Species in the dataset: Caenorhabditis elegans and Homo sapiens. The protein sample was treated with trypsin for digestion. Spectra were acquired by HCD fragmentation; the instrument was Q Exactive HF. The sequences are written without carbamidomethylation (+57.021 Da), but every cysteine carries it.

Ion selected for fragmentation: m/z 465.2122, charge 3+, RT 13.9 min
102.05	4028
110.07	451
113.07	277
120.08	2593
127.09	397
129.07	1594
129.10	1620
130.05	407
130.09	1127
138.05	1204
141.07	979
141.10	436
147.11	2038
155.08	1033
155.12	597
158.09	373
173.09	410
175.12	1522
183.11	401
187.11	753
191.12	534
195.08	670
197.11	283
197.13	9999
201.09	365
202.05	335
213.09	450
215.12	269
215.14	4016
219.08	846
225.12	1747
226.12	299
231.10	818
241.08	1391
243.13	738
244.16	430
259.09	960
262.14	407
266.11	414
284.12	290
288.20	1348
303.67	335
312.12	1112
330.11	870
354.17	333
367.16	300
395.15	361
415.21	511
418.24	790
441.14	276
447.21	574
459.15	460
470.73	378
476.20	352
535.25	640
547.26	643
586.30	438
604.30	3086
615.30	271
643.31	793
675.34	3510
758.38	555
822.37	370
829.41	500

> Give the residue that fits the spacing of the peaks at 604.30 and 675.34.
Gap of 71.04 observed, consistent with residue mass 71.04 for alanine (A).

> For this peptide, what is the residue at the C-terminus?
K, that is, lysine.

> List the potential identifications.
ELEEAM[+15.9949]AGERDK
Assignment confidence: 99%

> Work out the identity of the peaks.
- 102.05: a_1
- 215.14: a_2
- 675.34: y_6
- 604.30: y_5
- 147.11: y_1
- 225.12: b_2-H2O
- 129.10: y_1-H2O
- 130.09: y_1-NH3
- 418.24: y_3
- 243.13: b_2
- 447.21: y_8^2
- 758.38: y_7-CH4SO
- 415.21: y_8-CH4SO^2
- 829.41: y_8-CH4SO
- 586.30: y_5-H2O
- 262.14: y_2
- 822.37: y_7
- 354.17: b_3-H2O

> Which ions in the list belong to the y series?
y1, y2, y3, y5, y6, y7 and y8.

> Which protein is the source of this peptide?
Lamin-B2 (LMNB2, Q03252, Homo sapiens), residues 337 to 348.

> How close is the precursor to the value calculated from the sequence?
The m/z calculates to 465.2136, so the error is -3.1 ppm.

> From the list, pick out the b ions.
b2.